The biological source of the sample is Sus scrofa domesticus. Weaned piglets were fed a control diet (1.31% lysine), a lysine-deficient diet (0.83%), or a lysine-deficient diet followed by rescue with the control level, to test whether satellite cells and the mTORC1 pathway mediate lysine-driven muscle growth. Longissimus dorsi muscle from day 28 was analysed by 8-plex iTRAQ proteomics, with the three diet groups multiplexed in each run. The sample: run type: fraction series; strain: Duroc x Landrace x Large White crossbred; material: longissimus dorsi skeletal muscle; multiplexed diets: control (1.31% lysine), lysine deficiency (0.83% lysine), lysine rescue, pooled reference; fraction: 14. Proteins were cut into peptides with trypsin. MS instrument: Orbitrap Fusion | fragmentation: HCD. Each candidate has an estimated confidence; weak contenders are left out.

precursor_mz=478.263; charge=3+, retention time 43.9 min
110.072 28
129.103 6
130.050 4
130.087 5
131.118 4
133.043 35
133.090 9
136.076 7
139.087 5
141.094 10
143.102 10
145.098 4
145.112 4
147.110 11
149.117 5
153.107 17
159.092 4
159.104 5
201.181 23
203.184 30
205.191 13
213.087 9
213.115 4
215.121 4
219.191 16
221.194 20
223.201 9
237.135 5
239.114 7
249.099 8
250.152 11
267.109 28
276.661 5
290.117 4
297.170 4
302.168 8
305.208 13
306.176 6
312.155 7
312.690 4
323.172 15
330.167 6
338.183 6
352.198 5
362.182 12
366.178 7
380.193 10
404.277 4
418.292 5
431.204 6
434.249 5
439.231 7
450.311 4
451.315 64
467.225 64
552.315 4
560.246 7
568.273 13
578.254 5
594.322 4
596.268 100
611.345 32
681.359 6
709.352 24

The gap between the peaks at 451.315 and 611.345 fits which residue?
Subtraction gives 160.030, which matches the residue mass of cysteine (C) with carbamidomethylation (160.031).

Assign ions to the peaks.
451.32 y1+, 611.35 y2+, 306.18 y2++, 552.32 y6++, 130.05 b1+, 330.17 b3+, 467.23 b4+, 596.27 b5+, 709.35 b6+, 594.32 y2-NH3+, 213.09 b2-H2O+, 312.16 b3-H2O+, 578.25 b5-H2O+, 302.17 a3+, 439.23 a4+, 568.27 a5+, 681.36 a6+, 237.14 int. VH, 239.11 int. HE-CO, 249.10 int. HE-H2O, 267.11 int. HE, 338.18 int. TVH, 362.18 int. HEI-H2O, 366.18 int. VHE, 380.19 int. HEI, 110.07 H immonium, 133.04 C(cam) immonium

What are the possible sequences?
1. (+42.01)-STVHEILC(+57.02)K(+304.21) 0.99